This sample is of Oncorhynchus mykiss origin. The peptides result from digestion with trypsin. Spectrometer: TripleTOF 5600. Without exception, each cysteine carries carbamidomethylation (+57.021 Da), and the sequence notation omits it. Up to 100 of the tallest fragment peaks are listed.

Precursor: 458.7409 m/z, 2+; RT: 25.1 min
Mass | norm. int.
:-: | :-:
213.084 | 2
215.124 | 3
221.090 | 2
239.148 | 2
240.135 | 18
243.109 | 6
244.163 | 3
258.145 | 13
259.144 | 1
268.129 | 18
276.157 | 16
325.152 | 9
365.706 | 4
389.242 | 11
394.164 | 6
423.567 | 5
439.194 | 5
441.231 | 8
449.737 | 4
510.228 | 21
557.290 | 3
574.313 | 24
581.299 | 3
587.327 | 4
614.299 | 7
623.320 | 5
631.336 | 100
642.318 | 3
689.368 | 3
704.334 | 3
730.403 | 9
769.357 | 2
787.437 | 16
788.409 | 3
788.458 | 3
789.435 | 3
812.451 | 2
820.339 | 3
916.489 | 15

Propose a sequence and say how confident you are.
EGVGNALEK
Probability correct: 0.99

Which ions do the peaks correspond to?
243.109: internal GNA
258.145: a3
268.129: b3-18
276.157: y2
325.152: b4-18
365.706: y7^2
389.242: y3
439.194: b5-18
449.737: p-18^2
510.228: b6-18
557.290: y5-17
574.313: y5
614.299: y6-17
623.320: b7-18
631.336: y6
730.403: y7
787.437: y8

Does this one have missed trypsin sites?
No missed cleavages.

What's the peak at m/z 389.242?
The peak at m/z 389.242 belongs to y3, i.e. the last 3 residues (LEK), charge 1+.

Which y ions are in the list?
y2, y3, y5, y6, y7 and y8.